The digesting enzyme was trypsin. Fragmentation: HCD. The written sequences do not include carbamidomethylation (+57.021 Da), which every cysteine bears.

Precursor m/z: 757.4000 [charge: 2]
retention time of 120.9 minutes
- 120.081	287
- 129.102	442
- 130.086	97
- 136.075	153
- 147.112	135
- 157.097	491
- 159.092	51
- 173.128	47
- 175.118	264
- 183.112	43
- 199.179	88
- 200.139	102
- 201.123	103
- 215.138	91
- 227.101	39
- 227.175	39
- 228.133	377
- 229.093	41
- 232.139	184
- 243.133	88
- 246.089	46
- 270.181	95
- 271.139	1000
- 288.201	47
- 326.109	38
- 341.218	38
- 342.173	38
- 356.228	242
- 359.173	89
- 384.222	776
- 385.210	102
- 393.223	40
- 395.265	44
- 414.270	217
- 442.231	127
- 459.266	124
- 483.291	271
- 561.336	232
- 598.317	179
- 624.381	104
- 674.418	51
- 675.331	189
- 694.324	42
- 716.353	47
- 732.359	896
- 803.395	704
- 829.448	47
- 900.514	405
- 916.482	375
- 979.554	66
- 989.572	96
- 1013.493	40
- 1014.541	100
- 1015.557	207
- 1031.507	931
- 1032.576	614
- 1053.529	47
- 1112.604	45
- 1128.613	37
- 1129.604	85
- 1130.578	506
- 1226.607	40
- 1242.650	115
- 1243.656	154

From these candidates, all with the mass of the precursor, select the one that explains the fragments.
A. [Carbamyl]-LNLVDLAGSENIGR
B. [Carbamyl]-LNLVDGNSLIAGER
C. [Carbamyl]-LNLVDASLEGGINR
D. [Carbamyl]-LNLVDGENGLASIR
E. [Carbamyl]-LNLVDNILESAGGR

[Carbamyl]-LNLVDLAGSENIGR, candidate A. The b and y ion matches total 14 for A, 10 for B, 11 for C, 12 for D and 11 for E.

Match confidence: high, 99%
Fragment matches: 129.102 (a1), 157.097 (b1), 175.118 (y1), 200.139 (int(NL-CO)), 228.133 (int(NL)), 232.139 (y2), 271.139 (b2), 356.228 (a3), 384.222 (b3), 442.231 (int(NLVD)), 459.266 (y4), 483.291 (b4), 598.317 (b5), 732.359 (y7), 803.395 (y8), 916.482 (y9), 1013.493 (y10-H2O), 1031.507 (y10), 1130.578 (y11), 1243.656 (y12)